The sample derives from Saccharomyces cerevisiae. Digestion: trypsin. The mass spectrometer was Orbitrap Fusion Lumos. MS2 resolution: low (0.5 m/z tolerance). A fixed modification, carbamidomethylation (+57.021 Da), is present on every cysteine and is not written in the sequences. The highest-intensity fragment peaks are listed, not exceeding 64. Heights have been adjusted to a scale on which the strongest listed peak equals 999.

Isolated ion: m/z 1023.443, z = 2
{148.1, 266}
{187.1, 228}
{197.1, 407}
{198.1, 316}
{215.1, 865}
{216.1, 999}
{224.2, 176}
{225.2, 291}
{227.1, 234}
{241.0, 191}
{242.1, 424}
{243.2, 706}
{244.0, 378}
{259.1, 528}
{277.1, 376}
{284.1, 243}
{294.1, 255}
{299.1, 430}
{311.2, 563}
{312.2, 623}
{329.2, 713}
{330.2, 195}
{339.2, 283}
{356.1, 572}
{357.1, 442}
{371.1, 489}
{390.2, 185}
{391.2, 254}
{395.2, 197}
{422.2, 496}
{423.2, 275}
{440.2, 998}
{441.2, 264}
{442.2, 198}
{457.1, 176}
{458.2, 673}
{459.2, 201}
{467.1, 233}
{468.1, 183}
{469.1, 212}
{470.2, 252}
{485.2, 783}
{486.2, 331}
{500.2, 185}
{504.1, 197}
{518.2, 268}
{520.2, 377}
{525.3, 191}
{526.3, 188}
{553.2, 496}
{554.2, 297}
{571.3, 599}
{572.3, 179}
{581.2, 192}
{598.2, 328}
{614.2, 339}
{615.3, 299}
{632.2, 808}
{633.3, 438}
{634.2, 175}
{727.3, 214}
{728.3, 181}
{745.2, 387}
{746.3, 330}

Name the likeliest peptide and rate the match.
ELSQILDQFEINS(+79.97)DGEE
Reliability: confident, 99%
Competing matches: none close

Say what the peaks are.
148.1 -> y1 +E, 277.1 -> y2 +E, 243.2 -> b2 +EL, 458.2 -> b4 +SQ, 571.3 -> b5 +I, 518.2 -> y5-H3PO4, 632.2 -> y6-H3PO4, 745.2 -> y7-H3PO4, 225.2 -> b2-H2O, 312.2 -> b3-H2O, 440.2 -> b4-H2O, 553.2 -> b5-H2O, 215.1 -> a2, 459.2 -> b4+i, 572.3 -> b5+i, 633.3 -> y6-H3PO4+i

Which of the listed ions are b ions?
b2, b4 and b5.

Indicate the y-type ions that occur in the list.
y1 and y2.

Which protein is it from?
Cytoplasmic tRNA 2-thiolation protein 2 (NCS2, P53923), residues 477 to 493.